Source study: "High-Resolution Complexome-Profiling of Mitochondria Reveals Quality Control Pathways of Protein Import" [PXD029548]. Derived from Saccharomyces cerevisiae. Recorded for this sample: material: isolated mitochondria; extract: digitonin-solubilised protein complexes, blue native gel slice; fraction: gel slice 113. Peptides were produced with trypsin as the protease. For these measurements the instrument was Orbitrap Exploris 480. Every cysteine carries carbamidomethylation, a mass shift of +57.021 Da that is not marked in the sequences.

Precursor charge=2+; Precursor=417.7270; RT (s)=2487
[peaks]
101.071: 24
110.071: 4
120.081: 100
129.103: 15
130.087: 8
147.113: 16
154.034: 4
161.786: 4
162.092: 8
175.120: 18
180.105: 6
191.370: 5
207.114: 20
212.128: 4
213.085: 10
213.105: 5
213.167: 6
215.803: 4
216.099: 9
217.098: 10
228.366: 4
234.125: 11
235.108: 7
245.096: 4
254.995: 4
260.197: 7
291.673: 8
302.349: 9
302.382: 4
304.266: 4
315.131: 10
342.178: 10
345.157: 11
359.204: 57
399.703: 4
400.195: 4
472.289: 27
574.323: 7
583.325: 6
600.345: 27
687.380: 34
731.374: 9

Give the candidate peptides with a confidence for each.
{"FSQIPSR": "very high"}

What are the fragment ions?
120.08 (F immonium) | 359.20 (y3) | 687.38 (y6) | 472.29 (y4) | 600.35 (y5) | 101.07 (Q immonium) | 207.11 (a2) | 175.12 (y1) | 345.16 (b3-H2O) | 342.18 (y3-NH3) | 217.10 (b2-H2O) | 216.10 (int SQ) | 291.67 (y5-H2O 2+) | 235.11 (b2) | 583.33 (y5-NH3)

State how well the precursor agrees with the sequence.
Calculated m/z: 417.7271; error: -0.1 ppm.